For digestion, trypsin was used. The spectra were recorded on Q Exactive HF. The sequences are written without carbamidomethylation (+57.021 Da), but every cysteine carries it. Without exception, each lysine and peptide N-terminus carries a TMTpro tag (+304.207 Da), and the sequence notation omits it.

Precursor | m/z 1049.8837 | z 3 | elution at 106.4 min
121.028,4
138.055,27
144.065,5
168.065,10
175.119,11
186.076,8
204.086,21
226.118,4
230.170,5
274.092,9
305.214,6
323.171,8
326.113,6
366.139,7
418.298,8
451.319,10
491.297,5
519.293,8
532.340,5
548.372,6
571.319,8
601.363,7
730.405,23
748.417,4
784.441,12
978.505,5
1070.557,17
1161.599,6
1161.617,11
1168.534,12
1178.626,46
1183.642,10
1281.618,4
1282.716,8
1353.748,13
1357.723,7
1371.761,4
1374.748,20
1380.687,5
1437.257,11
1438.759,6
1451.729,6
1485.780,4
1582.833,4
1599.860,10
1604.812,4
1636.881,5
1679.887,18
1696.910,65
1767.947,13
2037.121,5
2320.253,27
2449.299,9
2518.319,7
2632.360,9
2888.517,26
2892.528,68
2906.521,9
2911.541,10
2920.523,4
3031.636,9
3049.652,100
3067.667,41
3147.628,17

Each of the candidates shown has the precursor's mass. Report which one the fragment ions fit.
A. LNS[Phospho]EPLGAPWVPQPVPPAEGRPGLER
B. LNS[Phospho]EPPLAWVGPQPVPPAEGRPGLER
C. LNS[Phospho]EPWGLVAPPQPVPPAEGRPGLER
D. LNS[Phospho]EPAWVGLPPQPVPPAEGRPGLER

C, that is, LNS[Phospho]EPWGLVAPPQPVPPAEGRPGLER. Matched fragment ions of the b and y series: 10 for A, 10 for B, 17 for C and 13 for D.

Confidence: 99%
What each peak is:
175.119 → y1
226.118 → int(PQ)
305.214 → tag ion
323.171 → int(PPQ)
418.298 → b1
519.293 → int(PPQPV)
532.340 → b2
571.319 → y5
601.363 → b3-H3PO4
730.405 → b4-H3PO4
784.441 → y7
1070.557 → b7-H3PO4
1161.599 → y11-NH3
1168.534 → b7
1178.626 → y11
1183.642 → b8-H3PO4
1281.618 → b8
1282.716 → b9-H3PO4
1353.748 → b10-H3PO4
1357.723 → y13-NH3
1374.748 → y13
1380.687 → b9
1451.729 → b10
1485.780 → y14-NH3
1582.833 → y15-NH3
1599.860 → y15
1679.887 → y16-NH3
1696.910 → y16
1767.947 → y17
2037.121 → y20
2320.253 → y22
2449.299 → y23
2518.319 → y24-H3PO4
2632.360 → y25-H3PO4
3147.628 → parent